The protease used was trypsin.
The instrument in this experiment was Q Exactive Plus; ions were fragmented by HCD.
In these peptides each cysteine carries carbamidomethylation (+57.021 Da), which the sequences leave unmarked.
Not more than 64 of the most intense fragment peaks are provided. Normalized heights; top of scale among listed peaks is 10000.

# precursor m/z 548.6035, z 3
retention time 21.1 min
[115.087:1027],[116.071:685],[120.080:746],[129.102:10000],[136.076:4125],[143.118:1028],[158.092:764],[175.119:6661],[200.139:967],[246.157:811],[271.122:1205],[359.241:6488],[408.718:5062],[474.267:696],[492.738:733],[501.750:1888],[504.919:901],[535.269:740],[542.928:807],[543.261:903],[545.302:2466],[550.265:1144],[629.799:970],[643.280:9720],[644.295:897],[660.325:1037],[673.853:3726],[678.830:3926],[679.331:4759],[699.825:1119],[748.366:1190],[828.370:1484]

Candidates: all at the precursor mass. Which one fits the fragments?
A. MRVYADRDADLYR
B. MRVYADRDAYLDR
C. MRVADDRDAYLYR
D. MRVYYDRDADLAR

Option D: MRVYYDRDADLAR. Matching the b and y ions to the spectrum gives 2 for A, 2 for B, 2 for C and 12 for D.

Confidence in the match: very strong
Matched peaks:
* 136.076 = immonium Y
* 158.092 = y1-NH3
* 175.119 = y1
* 246.157 = y2
* 271.122 = b2-NH3
* 359.241 = y3
* 408.718 = y7(2+)
* 474.267 = y4
* 492.738 = b7(2+)
* 504.919 = y12(3+)
* 542.928 = prec-NH3(3+)
* 543.261 = prec-NH3(3+) iso1
* 545.302 = y5
* 643.280 = b10(2+)
* 660.325 = y6
* 678.830 = y11(2+)
* 679.331 = y11(2+) iso1
* 699.825 = b11(2+)
* 748.366 = y12-NH3(2+)
* 828.370 = b6